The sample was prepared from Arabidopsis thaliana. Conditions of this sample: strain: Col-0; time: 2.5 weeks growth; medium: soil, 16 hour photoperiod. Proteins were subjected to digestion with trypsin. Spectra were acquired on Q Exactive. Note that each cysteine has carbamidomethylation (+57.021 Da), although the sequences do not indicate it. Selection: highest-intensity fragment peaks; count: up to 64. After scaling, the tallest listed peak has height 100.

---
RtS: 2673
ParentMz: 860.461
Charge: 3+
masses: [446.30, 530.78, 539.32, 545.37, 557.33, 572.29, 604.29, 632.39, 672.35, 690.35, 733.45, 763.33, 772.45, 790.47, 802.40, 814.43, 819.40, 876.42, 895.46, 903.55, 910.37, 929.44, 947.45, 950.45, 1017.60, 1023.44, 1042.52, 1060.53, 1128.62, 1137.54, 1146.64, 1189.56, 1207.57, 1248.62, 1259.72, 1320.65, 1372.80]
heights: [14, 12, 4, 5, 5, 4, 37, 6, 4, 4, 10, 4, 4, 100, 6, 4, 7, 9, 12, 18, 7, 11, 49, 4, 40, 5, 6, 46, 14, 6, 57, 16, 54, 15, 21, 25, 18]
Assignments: y4 = 446.30, y5 = 545.37, y6 = 632.39, b7 = 690.35, y7 = 733.45, y8-H2O = 772.45, y8 = 790.47, b8 = 819.40, y9 = 903.55, b9-H2O = 929.44, b9 = 947.45, y10 = 1017.60, b10-H2O = 1042.52, b10 = 1060.53, y11-H2O = 1128.62, y11 = 1146.64, b11-H2O = 1189.56, b11 = 1207.57, y12 = 1259.72, b12 = 1320.65, y13 = 1372.80
Best match: ALLGSM[Oxidation]TEQIM[Oxidation]LLENIGTSVLVSK
Confidence: 99%
Formula: C111H195N27O38S2; Calculated monoisotopic mass: 2578.3598 Da; Backbone bonds with an ion: 14 of 23